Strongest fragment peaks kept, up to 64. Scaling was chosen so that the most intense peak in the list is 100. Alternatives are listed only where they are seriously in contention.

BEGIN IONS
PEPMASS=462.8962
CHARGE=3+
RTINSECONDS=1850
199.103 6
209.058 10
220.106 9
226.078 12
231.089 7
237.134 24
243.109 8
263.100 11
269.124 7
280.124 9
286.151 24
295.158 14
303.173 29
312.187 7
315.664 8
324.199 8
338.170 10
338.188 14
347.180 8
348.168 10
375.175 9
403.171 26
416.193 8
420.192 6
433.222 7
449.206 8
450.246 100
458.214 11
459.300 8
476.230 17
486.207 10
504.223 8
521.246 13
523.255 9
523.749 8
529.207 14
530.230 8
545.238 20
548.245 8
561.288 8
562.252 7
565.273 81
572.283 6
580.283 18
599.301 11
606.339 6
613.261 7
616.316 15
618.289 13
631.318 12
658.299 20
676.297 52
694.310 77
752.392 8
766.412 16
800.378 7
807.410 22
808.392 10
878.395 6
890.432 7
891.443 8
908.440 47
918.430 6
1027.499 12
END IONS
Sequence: NQVHTLEDFQR [0.99]
Modifications: none
Molecular formula: C59H91N19O20
Calculated mass: 1385.6688 Da
Share of listed intensity explained: 53%
Cleavages seen: 8 of 10
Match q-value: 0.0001
Source protein: 3-hydroxyacyl-CoA dehydrogenase type-2 (Hsd17b10, O70351)
Protein positions: 106-116
Residues whose order the peaks leave open: N1-Q2, Q10-R11
Assigned peaks: int. VH at 237.134, b2 at 243.109, y2-17 at 286.151, y2 at 303.173, b6-18^2 at 338.188, y3-17 at 433.222, y3 at 450.246, y8^2 at 523.255, y4-17 at 548.245, y4 at 565.273, b5 at 580.283, y5-18 at 676.297, y5 at 694.310, y6 at 807.410, y7-18 at 890.432, y7 at 908.440, y8-18 at 1027.499

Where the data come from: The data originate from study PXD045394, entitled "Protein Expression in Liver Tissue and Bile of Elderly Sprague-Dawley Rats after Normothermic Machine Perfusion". Biological source: Rattus norvegicus. Digestion: trypsin. The mass spectrometer used for acquisition was impact II.